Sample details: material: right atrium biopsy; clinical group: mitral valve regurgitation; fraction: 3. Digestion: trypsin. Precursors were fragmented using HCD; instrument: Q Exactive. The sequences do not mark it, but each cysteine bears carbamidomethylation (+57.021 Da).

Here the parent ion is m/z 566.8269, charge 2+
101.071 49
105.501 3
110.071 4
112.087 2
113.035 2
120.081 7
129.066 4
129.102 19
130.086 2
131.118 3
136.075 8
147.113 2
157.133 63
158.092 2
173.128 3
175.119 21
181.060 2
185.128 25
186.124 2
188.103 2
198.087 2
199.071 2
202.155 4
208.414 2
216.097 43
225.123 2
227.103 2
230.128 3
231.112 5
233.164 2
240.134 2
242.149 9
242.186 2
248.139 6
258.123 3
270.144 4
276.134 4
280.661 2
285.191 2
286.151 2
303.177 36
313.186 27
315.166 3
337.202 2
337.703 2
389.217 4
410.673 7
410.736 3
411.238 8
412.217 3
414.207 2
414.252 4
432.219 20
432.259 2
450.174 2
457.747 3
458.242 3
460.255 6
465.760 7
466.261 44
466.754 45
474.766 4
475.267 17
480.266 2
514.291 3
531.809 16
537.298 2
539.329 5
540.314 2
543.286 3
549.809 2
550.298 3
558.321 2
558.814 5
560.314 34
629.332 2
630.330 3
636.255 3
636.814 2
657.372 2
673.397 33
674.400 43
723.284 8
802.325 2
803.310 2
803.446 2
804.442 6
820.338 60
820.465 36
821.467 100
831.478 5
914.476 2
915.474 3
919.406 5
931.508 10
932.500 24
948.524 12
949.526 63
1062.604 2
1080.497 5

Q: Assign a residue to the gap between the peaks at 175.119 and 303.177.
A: The peaks are 128.058 apart, matching glutamine (Q) with residue mass 128.059.

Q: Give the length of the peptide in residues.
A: 9 residues long.

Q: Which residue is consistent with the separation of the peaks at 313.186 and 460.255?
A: Gap 147.069: phenylalanine (F), residue mass 147.068.

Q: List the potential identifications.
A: ALQFLKEQR 99%

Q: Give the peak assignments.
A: y1+ 175.119; y2+ 303.177; y3+ 432.219; y4+ 560.314; y4++ 280.661; y5+ 673.397; y5++ 337.202; y6+ 820.465; y6++ 410.736; y7+ 948.524; y7++ 474.766; b2+ 185.128; b3+ 313.186; b4+ 460.255; y1-NH3+ 158.092; y2-NH3+ 286.151; y3-H2O+ 414.207; y4-NH3+ 543.286; y6-NH3+ 803.446; y7-H2O++ 465.760; a2+ 157.133; a3+ 285.191; a4+ 432.259; internal-LQF 389.217; immonium Q 101.071; immonium R-NH3 112.087; immonium F 120.081